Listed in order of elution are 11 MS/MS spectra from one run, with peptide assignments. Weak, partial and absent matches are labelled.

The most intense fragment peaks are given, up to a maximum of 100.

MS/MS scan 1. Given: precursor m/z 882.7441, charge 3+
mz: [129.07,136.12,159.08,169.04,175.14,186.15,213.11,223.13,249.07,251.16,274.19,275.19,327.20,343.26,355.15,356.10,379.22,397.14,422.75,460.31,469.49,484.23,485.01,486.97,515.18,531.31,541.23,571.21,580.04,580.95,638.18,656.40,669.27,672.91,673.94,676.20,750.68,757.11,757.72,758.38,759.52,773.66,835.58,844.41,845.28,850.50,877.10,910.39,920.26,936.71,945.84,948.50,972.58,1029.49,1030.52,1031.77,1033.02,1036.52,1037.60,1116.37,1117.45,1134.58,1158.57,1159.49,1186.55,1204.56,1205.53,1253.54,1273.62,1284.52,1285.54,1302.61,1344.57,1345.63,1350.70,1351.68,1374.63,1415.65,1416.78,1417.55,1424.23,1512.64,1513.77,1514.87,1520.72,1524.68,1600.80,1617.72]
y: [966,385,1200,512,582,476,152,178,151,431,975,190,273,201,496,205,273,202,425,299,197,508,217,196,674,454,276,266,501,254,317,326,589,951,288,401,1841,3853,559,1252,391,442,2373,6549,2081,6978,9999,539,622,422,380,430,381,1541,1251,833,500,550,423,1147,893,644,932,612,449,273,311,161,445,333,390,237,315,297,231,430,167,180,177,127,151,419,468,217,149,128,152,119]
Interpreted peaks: 159.08 Imm-W, 175.14 y1+, 274.19 y2+, 379.22 y6++, 397.14 b4-H3PO4+, 422.75 y7++, 531.31 y4+, 672.91 y11++, 750.68 y20+++, 757.11 y13++, 844.41 y7+, 845.28 y7+ isotope, 850.50 precursor-H3PO4+++, 877.10 precursor-H2O+++, 920.26 b8-H2O+, 972.58 y8+, 1029.49 y9+, 1030.52 y9+ isotope, 1036.52 b10-H3PO4+, 1037.60 b10-H3PO4+ isotope, 1116.37 b10-H2O+ or y20-H2O++, 1134.58 b10+, 1158.57 y10+, 1204.56 b12-H3PO4+, 1284.52 b12-H2O+, 1285.54 b12-NH3+, 1302.61 b12+, 1344.57 y11+, 1345.63 y11+ isotope, 1415.65 y12+, 1416.78 y12+ isotope, 1512.64 y13+, 1513.77 y13+ isotope, 1617.72 b14+
Possible sequences:
1) ETS(+79.97)PTRGEPVPAWEGKSPEQEVR [80%]
2) ETSPT(+79.97)RGEPVPAWEGKSPEQEVR [15%]
The site of the modification is ambiguous.

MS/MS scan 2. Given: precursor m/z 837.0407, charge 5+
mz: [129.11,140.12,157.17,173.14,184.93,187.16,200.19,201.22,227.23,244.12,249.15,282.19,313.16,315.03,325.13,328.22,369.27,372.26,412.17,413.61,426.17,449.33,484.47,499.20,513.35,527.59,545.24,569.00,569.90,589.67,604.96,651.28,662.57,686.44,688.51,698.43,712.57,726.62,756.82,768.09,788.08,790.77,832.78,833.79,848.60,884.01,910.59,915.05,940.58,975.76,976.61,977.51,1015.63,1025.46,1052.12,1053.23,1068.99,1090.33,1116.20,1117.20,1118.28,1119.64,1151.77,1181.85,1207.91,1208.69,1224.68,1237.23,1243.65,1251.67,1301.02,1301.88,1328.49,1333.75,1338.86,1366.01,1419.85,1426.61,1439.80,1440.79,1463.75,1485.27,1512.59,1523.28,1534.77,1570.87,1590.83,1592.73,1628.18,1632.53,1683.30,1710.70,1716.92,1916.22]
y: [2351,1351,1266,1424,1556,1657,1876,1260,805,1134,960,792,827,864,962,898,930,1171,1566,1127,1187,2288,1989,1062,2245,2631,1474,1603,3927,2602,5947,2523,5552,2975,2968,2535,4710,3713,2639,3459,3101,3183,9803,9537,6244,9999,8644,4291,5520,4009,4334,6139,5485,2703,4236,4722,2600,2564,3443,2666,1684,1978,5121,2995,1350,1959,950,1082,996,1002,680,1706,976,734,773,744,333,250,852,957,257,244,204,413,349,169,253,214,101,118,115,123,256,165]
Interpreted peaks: 157.17 y1-H2O+, 369.27 y3+, 413.61 b7++, 426.17 y8++, 449.33 b8++, 484.47 b4+, 513.35 b9++, 569.90 b10++, 604.96 y12++, 651.28 y19+++, 662.57 y13++, 698.43 b6+, 726.62 y14++ or y21+++, 768.09 b21+++, 788.08 y23+++, 790.77 y15++, 848.60 y16++, 884.01 y17++, 910.59 b16++, 915.05 y26+++, 940.58 y18++, 975.76 y19++, 977.51 y28+++, 1015.63 y29+++, 1025.46 b9+, 1052.12 b19++, 1053.23 y30+++, 1116.20 b20++, 1151.77 y11+ or b21++, 1181.85 y23++, 1208.69 y12+, 1243.65 b23++, 1251.67 b11+, 1301.02 b24++, 1338.86 b12+, 1366.01 b25++, 1439.80 b13+, 1440.79 b13+ isotope
Possible sequences:
1) RVVETIQAQLLSTHDQPSVQALADEKN(+0.98)GAQTRPAGTPPR [90%]
Theoretical neutral mass: 4180.1625 Da | Cleavages seen: 21 of 38

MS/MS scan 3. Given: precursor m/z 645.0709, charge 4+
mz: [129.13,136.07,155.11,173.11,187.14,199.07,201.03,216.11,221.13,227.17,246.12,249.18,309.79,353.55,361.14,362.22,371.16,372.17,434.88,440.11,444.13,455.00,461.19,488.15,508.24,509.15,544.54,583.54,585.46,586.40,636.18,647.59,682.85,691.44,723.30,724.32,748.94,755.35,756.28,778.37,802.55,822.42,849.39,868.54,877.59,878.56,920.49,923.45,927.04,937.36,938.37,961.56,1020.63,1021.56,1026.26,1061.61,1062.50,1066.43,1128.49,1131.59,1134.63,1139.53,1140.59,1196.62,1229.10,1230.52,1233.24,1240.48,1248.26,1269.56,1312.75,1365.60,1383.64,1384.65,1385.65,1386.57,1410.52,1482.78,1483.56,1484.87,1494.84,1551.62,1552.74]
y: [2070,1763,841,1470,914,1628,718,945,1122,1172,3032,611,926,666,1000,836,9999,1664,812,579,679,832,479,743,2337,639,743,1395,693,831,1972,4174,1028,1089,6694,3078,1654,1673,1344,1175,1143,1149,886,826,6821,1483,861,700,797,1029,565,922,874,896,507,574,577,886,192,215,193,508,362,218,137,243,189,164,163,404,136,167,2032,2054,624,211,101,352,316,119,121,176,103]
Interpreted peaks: 129.13 a1+, 246.12 y2+, 361.14 y3+, 371.16 b3+, 372.17 b3+ isotope, 434.88 b7++, 508.24 y4+, 509.15 y4+ isotope, 583.54 b10++, 636.18 y5+, 647.59 b11++ or b17+++, 723.30 y6+, 724.32 y6+ isotope, 755.35 b13++, 822.42 y7+, 868.54 b7+ or b15-H2O++, 877.59 b15++, 923.45 y16-H2O++, 927.04 b16++, 937.36 y8+, 938.37 y8+ isotope, 961.56 b17-H2O++, 1066.43 y9+, 1410.52 y12+
Possible sequences:
1) RVDPPFRPSLQSEEDVSQFDAR with an M+2 precursor [99%]
Theoretical neutral mass: 2574.2463 Da | Cleavages seen: 11 of 21

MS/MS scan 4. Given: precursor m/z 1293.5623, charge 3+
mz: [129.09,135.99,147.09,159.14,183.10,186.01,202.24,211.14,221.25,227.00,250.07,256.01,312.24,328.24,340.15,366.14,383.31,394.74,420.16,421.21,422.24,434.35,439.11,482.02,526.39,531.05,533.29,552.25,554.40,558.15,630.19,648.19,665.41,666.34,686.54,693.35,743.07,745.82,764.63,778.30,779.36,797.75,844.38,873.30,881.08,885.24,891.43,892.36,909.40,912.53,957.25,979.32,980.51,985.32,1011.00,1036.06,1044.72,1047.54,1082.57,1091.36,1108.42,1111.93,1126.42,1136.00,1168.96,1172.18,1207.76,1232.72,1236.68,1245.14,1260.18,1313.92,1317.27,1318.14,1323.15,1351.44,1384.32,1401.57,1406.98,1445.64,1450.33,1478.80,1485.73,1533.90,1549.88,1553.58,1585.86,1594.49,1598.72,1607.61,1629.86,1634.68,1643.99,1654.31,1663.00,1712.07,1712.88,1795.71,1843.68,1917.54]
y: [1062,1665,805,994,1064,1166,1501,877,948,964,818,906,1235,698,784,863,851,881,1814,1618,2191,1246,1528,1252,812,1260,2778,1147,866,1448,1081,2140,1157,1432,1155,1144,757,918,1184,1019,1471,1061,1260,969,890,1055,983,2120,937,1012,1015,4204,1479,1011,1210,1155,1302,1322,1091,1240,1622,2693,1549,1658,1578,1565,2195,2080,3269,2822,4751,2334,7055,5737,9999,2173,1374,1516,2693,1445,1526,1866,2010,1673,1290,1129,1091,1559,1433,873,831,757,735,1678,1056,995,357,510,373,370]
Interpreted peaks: 328.24 a4+, 420.16 y4+, 439.11 b5-H2O+, 533.29 y5+, 554.40 b6+, 630.19 y6-H2O+, 648.19 y6+, 778.30 b8-H2O+, 779.36 b8-NH3+ or y22+++, 797.75 y15++, 891.43 b9-H2O+, 892.36 y8+, 909.40 b9+, 979.32 y9+, 1047.54 y20++, 1091.36 y10-NH3+, 1108.42 y10+, 1111.93 y21++, 1168.96 y22++, 1207.76 y34+++, 1236.68 y11+, 1323.15 y25++, 1351.44 y12+, 1401.57 b28-H3PO4++ or y27-H3PO4++, 1406.98 y26++, 1445.64 b15-H3PO4+ or b29-H3PO4++, 1450.33 y27++, 1549.88 y30-H3PO4++ or b30-H2O++, 1594.49 y15+, 1598.72 y30++, 1663.00 y32-H3PO4++ or y31++, 1712.07 y32++, 1843.68 b36-H2O++
Possible sequences:
1) SNGPTPELLASS(+79.97)PPDNKSPDEATAADQESEDDLSASR [65%]
2) SNGPTPELLASSPPDNKS(+79.97)PDEATAADQESEDDLSASR [15%]
3) SNGPTPELLAS(+79.97)SPPDNKSPDEATAADQESEDDLSASR [5%]
The site of the modification is ambiguous.

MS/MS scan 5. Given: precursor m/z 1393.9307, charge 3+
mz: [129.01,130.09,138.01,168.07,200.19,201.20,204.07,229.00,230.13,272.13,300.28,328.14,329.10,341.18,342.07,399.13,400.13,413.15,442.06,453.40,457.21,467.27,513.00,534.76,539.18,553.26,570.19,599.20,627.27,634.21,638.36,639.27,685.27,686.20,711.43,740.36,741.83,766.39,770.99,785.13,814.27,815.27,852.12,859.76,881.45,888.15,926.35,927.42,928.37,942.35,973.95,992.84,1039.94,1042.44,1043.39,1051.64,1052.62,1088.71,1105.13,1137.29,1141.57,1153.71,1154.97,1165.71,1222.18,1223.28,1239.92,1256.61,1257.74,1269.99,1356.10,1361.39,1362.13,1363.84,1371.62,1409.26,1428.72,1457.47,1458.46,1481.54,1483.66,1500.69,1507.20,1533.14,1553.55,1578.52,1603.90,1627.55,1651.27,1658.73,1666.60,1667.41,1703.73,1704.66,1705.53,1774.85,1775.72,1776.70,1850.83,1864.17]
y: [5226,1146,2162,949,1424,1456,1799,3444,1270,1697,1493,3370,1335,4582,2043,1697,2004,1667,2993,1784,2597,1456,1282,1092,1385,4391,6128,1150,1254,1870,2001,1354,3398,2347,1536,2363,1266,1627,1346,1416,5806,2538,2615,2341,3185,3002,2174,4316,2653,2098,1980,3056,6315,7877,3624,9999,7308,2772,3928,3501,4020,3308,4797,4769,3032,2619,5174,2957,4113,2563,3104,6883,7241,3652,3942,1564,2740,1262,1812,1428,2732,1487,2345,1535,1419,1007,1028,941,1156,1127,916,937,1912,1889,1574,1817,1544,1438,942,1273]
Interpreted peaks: 129.01 a2+ or y1-H2O+, 200.19 a3+, 204.07 y2+, 341.18 y3+, 413.15 b5+, 553.26 y5-NH3+, 570.19 y5+, 634.21 b13-H3PO4++, 638.36 b7+, 685.27 y6+, 766.39 b8+, 814.27 y7+, 815.27 y7+ isotope, 881.45 b9+, 888.15 y16++, 926.35 b18++, 927.42 y8+, 928.37 y8+ isotope, 973.95 b20-H2O++, 1039.94 b21++, 1042.44 y9+, 1043.39 y9+ isotope, 1051.64 y19++, 1088.71 b22++, 1105.13 b23-H3PO4++, 1137.29 y21++, 1141.57 y10+, 1153.71 b23++, 1154.97 b24-H3PO4++, 1165.71 y22++, 1222.18 y23++, 1256.61 y11+, 1257.74 y24++, 1356.10 b28-H3PO4++, 1361.39 precursor-H3PO4+++, 1371.62 y12+, 1481.54 y13-H2O+, 1627.55 b32++, 1658.73 y32-H3PO4++, 1666.60 b16+, 1667.41 b16+ isotope, 1703.73 y15+, 1704.66 y15+ isotope, 1774.85 y16+, 1775.72 y16+ isotope, 1850.83 b18+
Possible sequences:
1) VGAKGPQQDS(+79.97)DSDDGEALGGNPMVAGFQDDVDIEDQTHGK [70%]
2) VGAKGPQQDSDS(+79.97)DDGEALGGNPMVAGFQDDVDIEDQTHGK [30%]
The site of the modification is ambiguous.

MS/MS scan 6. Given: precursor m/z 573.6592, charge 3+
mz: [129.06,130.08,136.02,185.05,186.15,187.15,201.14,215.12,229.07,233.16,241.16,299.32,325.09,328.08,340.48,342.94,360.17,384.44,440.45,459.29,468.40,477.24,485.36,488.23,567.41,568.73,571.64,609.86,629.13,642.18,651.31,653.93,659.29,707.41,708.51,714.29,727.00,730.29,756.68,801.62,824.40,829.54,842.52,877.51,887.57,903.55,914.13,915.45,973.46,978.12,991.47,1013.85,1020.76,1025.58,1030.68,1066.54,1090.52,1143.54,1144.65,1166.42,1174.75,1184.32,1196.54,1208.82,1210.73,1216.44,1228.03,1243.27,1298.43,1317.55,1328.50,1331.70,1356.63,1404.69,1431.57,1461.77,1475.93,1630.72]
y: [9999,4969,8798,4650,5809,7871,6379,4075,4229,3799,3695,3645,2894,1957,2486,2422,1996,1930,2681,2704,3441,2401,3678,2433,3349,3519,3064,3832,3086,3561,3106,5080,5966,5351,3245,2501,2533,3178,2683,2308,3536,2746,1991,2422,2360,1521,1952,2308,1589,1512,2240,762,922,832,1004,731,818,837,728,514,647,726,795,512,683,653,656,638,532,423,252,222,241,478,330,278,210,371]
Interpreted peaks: 186.15 b2+, 299.32 b3+, 360.17 y3+, 459.29 y4+, 567.41 precursor-H2O+++, 653.93 y12++, 659.29 y6+, 730.29 y7+, 877.51 y8+, 973.46 y9-H2O+, 991.47 y9+, 1090.52 y10+
Possible sequences:
1) QGLLSEVNFASLVGKR with an M+1 precursor [99%]
Theoretical neutral mass: 1716.9523 Da | Cleavages seen: 10 of 15

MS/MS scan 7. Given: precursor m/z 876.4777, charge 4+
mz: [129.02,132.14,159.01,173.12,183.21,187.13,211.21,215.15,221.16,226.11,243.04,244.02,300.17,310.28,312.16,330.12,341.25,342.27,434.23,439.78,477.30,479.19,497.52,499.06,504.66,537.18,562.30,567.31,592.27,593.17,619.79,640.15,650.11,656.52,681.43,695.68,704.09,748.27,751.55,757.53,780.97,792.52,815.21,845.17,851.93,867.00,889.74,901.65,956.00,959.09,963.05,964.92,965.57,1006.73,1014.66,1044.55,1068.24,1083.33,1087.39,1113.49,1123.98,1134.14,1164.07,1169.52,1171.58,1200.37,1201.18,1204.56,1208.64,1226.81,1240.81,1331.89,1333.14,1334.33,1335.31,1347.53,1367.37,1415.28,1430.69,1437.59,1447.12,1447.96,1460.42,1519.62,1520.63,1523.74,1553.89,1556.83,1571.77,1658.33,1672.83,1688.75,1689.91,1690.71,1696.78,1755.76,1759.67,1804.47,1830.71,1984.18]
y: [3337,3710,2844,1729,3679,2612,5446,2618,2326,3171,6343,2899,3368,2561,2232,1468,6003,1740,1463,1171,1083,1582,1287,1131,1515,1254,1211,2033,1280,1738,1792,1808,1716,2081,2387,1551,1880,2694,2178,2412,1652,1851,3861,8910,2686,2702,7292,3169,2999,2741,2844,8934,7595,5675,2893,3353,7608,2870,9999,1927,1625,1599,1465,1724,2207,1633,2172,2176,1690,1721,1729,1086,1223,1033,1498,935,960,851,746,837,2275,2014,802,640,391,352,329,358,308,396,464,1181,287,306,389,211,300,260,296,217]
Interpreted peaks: 215.15 a2+, 226.11 b2-NH3+ or y2-H2O+, 243.04 b2+, 300.17 b3+, 341.25 y3+, 479.19 b5-NH3+, 567.31 y5+, 592.27 b6-NH3+, 845.17 y16++, 889.74 y25+++, 901.65 y17++, 956.00 b18++, 964.92 y27+++, 965.57 y9+, 1006.73 y19++, 1068.24 y30+++, 1083.33 b21++, 1171.58 y22++, 1204.56 b23++, 1208.64 y11+, 1226.81 y23-H2O++, 1447.12 y27++, 1571.77 b30-H2O++
Possible sequences:
1) NQGPVIPEPVKSQDPIIPALAKDQGPMLPEPPK with an M+2 precursor [98%]
Theoretical neutral mass: 3499.8749 Da | Cleavages seen: 15 of 32

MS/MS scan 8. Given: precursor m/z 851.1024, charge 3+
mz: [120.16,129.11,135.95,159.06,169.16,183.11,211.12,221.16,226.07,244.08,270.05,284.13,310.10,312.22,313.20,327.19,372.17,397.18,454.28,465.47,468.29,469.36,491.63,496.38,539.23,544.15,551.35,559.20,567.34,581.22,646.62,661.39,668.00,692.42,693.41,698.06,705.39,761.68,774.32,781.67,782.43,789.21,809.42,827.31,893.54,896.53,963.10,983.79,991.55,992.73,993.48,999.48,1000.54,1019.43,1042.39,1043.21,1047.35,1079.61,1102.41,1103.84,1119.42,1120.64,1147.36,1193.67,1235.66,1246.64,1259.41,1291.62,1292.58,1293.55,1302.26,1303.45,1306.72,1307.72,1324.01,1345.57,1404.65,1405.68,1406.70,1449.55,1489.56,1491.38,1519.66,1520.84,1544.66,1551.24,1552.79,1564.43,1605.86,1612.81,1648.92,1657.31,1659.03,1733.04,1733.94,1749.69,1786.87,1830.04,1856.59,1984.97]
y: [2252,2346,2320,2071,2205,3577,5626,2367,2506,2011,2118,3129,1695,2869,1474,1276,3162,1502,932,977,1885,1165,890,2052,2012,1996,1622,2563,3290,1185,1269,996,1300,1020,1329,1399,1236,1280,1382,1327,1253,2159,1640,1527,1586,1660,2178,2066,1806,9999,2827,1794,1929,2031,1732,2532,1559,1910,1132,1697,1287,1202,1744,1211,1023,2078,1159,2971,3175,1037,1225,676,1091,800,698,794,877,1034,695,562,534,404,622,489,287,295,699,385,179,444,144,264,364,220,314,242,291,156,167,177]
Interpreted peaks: 120.16 Imm-F, 129.11 y1-H2O+, 169.16 b2+, 226.07 b3+, 284.13 b6++, 327.19 a4+, 372.17 y3+, 468.29 b5+, 496.38 y9++, 567.34 b6+, 646.62 y12++, 827.31 y23+++, 893.54 y16++, 991.55 y9+, 992.73 y18++, 999.48 b10+, 1042.39 y19++, 1193.67 b23-H2O++, 1291.62 y12+, 1404.65 y13+
Possible sequences:
1) APGELVPTSFFIGDQNGEATFPKK with an M+1 precursor [65%]
2) APGELVPTSFFIGDQ(+0.98)NGEATFPKK [20%]
3) another sequence or form [15%]
A deamidated peptide is hard to tell from a heavier isotope of the unmodified one.

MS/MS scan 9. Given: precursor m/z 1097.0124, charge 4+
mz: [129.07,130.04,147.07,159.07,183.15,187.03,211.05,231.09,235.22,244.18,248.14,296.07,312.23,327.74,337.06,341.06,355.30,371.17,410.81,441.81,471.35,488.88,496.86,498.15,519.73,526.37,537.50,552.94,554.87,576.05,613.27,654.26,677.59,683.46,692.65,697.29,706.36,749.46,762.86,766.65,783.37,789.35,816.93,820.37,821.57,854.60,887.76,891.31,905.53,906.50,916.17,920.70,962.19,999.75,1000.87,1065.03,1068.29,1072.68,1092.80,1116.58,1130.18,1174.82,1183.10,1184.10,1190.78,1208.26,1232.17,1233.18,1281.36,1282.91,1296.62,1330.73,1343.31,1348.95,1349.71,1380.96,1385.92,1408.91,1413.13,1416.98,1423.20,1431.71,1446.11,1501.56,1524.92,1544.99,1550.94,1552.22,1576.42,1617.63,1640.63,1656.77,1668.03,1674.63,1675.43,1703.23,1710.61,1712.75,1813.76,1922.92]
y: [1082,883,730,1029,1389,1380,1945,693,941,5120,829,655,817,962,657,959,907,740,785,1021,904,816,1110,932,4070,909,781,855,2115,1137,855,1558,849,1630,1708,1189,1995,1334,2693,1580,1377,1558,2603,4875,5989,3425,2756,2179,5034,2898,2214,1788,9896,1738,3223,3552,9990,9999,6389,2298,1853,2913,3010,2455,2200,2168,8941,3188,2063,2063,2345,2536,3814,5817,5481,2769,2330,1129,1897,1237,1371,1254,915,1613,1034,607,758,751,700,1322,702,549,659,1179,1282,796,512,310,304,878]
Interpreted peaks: 129.07 y1-H2O+, 147.07 y1+, 244.18 y2+, 327.74 y5++, 371.17 b4-H2O+, 441.81 y7++, 498.15 y4+, 519.73 y9++, 654.26 y5+, 692.65 y12++, 706.36 b12++, 762.86 b13++, 783.37 y6+, 816.93 b21+++, 820.37 b14++, 854.60 b22+++, 887.76 b23+++, 905.53 b16++, 916.17 y24+++, 920.70 b24+++ or y17-H3PO4++, 962.19 b17++, 1072.68 precursor-H3PO4++++, 1092.80 precursor-H2O++++, 1183.10 y21-H3PO4++ or y20++, 1232.17 y21++, 1281.36 b22++, 1296.62 b34+++ or y23-H3PO4++, 1330.73 b23++, 1348.95 b36-H3PO4+++, 1501.56 b26++, 1552.22 b27++, 1674.63 b29++, 1703.23 b30++, 1922.92 b17+
Possible sequences:
1) ASDDWWEGRHNGIDGLIPHQYIVVQDTEDGVVERSS(+79.97)PK [85%]
2) ASDDWWEGRHNGIDGLIPHQYIVVQDTEDGVVERS(+79.97)SPK [15%]
The site of the modification is ambiguous.
Theoretical neutral mass: 4384.0186 Da | Cleavages seen: 18 of 37

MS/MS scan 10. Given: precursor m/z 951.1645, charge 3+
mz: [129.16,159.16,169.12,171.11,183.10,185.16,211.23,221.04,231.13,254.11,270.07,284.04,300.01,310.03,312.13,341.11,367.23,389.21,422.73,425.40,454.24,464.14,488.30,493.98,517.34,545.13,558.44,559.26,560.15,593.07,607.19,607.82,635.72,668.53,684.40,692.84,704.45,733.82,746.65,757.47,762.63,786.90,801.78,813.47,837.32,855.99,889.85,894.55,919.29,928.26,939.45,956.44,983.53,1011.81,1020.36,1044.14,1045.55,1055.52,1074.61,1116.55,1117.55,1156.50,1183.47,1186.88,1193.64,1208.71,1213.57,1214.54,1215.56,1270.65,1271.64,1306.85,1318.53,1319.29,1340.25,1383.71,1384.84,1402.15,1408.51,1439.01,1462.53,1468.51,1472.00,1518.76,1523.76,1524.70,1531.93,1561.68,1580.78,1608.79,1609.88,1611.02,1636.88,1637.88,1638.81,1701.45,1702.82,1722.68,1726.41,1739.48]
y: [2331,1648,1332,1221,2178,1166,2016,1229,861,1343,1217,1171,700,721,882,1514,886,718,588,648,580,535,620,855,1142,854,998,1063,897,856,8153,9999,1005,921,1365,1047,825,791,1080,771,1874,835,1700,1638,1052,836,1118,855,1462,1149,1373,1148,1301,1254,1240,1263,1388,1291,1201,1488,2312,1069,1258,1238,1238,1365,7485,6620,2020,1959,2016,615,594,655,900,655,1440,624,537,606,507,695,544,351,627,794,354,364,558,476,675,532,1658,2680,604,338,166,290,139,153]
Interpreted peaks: 159.16 Imm-W, 171.11 b2+, 300.01 b3+, 389.21 y3+, 517.34 y4+, 607.19 y10++, 684.40 b6+ or b12++, 692.84 y12++, 733.82 b13++, 762.63 b14++, 983.53 b8+, 1074.61 y19-H2O++, 1116.55 y9+, 1183.47 b10+, 1213.57 y10+, 1214.54 y10+ isotope, 1270.65 b11+, 1340.25 y23++, 1383.71 y12+, 1523.76 b14+, 1636.88 b15+
Possible sequences:
1) GLEVERWLAESPVGLPPEEEDKLTR with an M+2 precursor [99%]
Theoretical neutral mass: 2848.4607 Da | Cleavages seen: 11 of 24

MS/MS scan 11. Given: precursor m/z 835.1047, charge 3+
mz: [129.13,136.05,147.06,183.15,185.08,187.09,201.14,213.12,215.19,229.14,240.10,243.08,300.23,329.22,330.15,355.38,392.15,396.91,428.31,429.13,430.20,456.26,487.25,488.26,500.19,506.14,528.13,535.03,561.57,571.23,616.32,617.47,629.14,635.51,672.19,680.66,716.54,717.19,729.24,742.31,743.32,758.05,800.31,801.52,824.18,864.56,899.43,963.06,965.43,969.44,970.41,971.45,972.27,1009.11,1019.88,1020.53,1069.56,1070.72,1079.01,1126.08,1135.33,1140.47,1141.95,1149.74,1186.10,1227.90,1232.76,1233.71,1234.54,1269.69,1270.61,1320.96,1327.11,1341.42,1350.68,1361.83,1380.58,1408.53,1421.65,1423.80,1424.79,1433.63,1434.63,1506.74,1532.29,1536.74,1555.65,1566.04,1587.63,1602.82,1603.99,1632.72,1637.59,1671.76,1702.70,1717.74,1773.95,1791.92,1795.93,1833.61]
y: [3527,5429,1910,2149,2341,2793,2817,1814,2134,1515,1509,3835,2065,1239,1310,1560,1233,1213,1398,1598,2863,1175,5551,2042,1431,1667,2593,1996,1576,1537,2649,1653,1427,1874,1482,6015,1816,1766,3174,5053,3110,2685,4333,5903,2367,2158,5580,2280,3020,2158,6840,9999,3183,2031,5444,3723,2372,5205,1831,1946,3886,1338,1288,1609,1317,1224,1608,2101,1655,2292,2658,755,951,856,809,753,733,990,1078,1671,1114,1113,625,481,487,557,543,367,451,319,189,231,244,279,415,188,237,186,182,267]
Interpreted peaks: 129.13 y1-H2O+, 136.05 Imm-Y, 147.06 y1+, 240.10 b2-H2O+, 430.20 y3+, 487.25 y4+, 488.26 y4+ isotope, 571.23 b11++, 616.32 y5+, 629.14 b6+, 635.51 b12++, 717.19 b13++, 729.24 y6+, 742.31 b7+, 743.32 b7+ isotope, 800.31 y7+, 801.52 b15++, 899.43 y8+, 965.43 y18++, 970.41 y9+, 1020.53 y19-H2O++, 1069.56 y10+, 1140.47 b11+, 1232.76 y11+, 1269.69 b12+, 1361.83 y12+, 1602.82 b15+, 1603.99 b15+ isotope
Possible sequences:
1) KEEGQGLPSTLEYVAVALEGPWK with an M+2 precursor [99%]
Theoretical neutral mass: 2500.2850 Da | Cleavages seen: 14 of 22

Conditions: Species: Mus musculus. Sample details: strain: Swiss; material: brain synaptic membrane fraction; time: postnatal day 15; extract: co-immunoprecipitation, on-bead tryptic digest. Protease: trypsin. Run on Orbitrap Fusion, fragmented with HCD. Expect fragment mass errors of up to 0.5 m/z.